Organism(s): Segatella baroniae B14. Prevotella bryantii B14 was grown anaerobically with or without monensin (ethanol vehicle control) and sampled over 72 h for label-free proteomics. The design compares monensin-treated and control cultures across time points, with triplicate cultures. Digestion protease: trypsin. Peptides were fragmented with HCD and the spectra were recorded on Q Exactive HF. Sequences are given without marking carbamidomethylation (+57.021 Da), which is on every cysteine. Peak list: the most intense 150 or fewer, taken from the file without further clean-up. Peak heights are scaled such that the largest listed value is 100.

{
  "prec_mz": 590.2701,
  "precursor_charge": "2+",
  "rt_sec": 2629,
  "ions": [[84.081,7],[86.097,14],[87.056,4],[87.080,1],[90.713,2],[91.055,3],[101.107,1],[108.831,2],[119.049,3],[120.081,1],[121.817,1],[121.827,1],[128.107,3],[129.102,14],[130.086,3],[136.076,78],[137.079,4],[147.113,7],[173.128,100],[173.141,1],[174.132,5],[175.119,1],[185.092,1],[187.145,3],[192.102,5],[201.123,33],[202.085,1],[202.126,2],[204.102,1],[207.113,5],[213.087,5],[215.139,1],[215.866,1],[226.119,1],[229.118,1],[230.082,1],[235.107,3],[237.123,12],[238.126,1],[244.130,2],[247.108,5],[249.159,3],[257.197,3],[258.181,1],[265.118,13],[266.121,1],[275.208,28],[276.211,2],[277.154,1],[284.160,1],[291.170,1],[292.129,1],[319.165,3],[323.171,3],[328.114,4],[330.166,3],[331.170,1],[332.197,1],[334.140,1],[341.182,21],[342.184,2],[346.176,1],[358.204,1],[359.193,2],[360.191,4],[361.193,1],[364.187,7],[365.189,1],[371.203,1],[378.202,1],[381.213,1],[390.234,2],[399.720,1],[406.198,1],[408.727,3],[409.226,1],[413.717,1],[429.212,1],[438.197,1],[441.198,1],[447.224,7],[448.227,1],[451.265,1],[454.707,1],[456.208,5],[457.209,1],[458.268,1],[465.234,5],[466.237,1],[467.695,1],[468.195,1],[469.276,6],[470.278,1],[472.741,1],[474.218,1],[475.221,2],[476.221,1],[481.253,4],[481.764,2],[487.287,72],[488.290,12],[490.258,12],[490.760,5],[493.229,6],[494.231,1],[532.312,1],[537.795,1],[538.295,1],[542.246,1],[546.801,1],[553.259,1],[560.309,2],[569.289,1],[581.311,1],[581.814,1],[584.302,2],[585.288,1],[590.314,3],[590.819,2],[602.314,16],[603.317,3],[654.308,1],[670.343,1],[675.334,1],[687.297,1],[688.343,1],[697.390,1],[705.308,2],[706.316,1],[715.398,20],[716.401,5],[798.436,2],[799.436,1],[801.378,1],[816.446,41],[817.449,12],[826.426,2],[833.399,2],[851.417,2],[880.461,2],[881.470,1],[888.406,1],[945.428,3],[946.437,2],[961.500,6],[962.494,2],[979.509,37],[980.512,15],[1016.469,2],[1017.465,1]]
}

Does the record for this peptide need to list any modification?
No, none to report.

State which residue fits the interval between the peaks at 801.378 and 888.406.
Spacing 87.028 -> serine (S), residue mass 87.032.

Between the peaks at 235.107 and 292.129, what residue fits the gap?
Observed difference: 57.022. Matching residue: glycine (G). Residue mass: 57.021.

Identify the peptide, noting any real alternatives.
YAGSFTGDAYK
Confidence: 0.99

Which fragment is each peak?
84.081 imm K-NH3
101.107 imm K
120.081 imm F
129.102 y1-H2O
130.086 y1-NH3
136.076 imm Y
137.079 imm Y isotope
147.113 y1
207.113 a2
235.107 b2
292.129 b3
364.187 y3-NH3
365.189 y3-NH3 isotope
381.213 y3
553.259 y5
654.308 y6
801.378 y7
888.406 y8
945.428 y9
946.437 y9 isotope
1016.469 y10
1017.465 y10 isotope
Another precursor seems to contribute: SLYTIDPDKK, 2+, precursor 590.32. Ions: b2 201.123, y2 275.208, y3 390.234, b4 465.234, y4 487.287, y5 602.314, y6 715.398, y7 816.446, y8 979.509